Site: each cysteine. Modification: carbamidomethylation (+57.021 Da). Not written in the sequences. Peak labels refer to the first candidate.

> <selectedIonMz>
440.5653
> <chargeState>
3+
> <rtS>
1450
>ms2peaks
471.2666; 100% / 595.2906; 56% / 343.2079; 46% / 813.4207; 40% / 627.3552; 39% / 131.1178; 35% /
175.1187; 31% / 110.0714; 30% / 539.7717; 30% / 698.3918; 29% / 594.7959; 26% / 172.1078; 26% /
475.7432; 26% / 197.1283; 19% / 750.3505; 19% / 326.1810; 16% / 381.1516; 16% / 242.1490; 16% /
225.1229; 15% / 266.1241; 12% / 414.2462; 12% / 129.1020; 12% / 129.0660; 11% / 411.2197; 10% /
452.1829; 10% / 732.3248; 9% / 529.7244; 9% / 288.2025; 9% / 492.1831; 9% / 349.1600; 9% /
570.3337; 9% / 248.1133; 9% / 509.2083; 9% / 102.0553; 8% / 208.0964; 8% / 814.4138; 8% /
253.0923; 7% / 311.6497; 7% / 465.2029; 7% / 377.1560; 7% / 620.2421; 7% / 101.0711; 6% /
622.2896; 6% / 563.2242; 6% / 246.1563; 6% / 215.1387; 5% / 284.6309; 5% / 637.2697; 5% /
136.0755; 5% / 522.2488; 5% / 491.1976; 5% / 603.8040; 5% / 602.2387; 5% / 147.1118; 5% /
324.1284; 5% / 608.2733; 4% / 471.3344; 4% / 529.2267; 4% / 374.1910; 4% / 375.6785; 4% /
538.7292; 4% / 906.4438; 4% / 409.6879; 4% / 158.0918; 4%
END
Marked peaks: y1+ +R at 175.1187 | y2+ +A at 246.1563 | y3+ +P at 343.2079 | y3++ at 172.1078 | y4+ +A at 414.2462 | y5+ +G at 471.2666 | y6+ +V at 570.3337 | y7+ +G at 627.3552 | y8+ +A at 698.3918 | y9+ +D at 813.4207 | y10++ +H at 475.7432 | y12++ +GA at 539.7717 | y13++ +Q at 603.8040 | b2+ +LQ at 242.1490 | b6+ at 622.2896 | b6++ at 311.6497 | b8+ +AG at 750.3505 | b8++ at 375.6785 | b10+ +VG at 906.4438 | y1-NH3+ at 158.0918 | y3-NH3+ at 326.1810 | y13-H2O++ at 594.7959 | y13-NH3++ at 595.2906 | b2-NH3+ at 225.1229 | internal-GA at 129.0660 | internal-HD at 253.0923 | internal-GAH at 266.1241 | internal-AHD at 324.1284 | internal-GAHD at 381.1516 | Q immonium at 101.0711 | H immonium at 110.0714
First choice: LQGAHDAGVGAPAR, probability 99%
Cleavages seen: 12 of 13 | Observed mass: 1318.674 Da

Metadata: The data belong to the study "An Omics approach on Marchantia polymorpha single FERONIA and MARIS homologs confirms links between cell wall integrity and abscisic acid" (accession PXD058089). The sample was sourced from Marchantia polymorpha. Recorded for this sample: run type: fraction series; material: thallus with rhizoids; pooled conditions: Tak-1, Tak-2, Mpfer-1, Mpmri-1; extract: strong cation exchange fractionation; fraction: SCX fraction 8. The protein sample was treated with trypsin for digestion. Measured on Q Exactive Plus (HCD).